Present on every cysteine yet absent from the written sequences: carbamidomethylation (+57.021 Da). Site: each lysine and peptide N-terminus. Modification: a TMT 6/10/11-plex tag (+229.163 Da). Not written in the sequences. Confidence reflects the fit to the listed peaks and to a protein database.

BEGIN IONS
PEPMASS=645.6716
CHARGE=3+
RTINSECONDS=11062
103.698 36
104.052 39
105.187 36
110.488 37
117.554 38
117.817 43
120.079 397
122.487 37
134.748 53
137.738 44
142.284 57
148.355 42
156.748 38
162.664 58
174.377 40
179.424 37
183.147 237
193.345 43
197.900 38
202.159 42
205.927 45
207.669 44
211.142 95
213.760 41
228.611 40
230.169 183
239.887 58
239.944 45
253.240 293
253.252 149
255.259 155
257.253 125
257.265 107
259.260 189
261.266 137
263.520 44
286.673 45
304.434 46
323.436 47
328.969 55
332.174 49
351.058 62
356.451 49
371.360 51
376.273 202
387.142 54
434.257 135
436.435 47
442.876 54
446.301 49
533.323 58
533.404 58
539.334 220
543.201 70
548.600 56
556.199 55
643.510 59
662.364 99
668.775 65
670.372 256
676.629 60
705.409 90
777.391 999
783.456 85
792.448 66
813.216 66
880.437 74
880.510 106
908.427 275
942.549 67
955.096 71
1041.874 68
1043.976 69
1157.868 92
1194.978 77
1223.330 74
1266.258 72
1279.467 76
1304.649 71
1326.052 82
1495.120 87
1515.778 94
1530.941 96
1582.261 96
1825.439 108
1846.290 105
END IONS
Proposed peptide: GFVEDMFPIMYK - 99%
Elemental formula: C86[13C]8H141N15[15N]2O22S2 | Precursor mass error: -8.2 ppm | Share of listed intensity explained: 38% | Backbone bonds with an ion: 10 of 11 | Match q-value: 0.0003
Peak labels: imm(M) 104.052 | imm(F) 120.079 | cleaved tag 230.169 | y1+ 376.273 | b2+ 434.257 | b3+ 533.323 | y2+ 539.334 | b4+ 662.364 | y3+ 670.372 | b5+ 777.391 | y4+ 783.456 | a6+ 880.437 | y5+ 880.510 | b6+ 908.427

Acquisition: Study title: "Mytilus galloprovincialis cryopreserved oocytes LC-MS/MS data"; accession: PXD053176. The biological source of the sample is Mytilus galloprovincialis. Experimental condition: material: oocytes; multiplexed conditions: seawater control, DMSO 1.5 M, ethylene glycol 1.5 M, each cryoprotectant with flash freezing or monitored slow freezing; fraction: 7. Digestion enzyme: trypsin. MS used: LTQ Orbitrap Elite.